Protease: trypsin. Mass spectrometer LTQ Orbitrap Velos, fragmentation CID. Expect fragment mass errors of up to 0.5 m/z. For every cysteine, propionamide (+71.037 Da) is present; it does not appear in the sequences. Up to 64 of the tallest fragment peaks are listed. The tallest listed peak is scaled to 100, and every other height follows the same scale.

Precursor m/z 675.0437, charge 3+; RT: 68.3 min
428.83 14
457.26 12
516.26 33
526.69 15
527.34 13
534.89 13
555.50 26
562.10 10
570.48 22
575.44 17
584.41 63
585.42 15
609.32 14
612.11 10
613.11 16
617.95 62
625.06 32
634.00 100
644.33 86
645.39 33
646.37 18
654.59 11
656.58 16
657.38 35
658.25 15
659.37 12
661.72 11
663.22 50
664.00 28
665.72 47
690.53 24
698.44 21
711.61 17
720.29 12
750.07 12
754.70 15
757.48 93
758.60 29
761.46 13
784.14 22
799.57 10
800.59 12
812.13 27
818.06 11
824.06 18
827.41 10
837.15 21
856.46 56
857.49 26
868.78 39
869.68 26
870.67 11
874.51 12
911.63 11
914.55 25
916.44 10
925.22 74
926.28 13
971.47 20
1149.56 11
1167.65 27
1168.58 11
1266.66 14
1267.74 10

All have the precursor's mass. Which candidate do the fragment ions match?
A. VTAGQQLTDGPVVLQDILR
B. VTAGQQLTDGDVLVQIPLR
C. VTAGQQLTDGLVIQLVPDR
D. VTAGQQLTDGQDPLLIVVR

Option A, VTAGQQLTDGPVVLQDILR. b and y ion matches: 20 for A, 13 for B, 13 for C and 13 for D.

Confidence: 0.99
Peak identities: 428.83 -> y7(2+); 457.26 -> b5; 516.26 -> y4; 534.89 -> b11(2+); 555.50 -> y10(2+); 575.44 -> b12-H2O(2+); 584.41 -> b12(2+); 613.11 -> y11(2+); 625.06 -> b13-H2O(2+); 634.00 -> b13(2+); 644.33 -> y5; 645.39 -> y5+i; 663.22 -> y12(2+); 690.53 -> b14(2+); 698.44 -> b7; 720.29 -> y13(2+); 754.70 -> b15(2+); 757.48 -> y6; 758.60 -> y6+i; 784.14 -> y14(2+); 799.57 -> b8; 812.13 -> b16(2+); 856.46 -> y7; 857.49 -> y7+i; 868.78 -> b17(2+); 914.55 -> b9; 925.22 -> b18(2+); 971.47 -> b10; 1167.65 -> b12; 1168.58 -> b12+i; 1266.66 -> b13; 1267.74 -> b13+i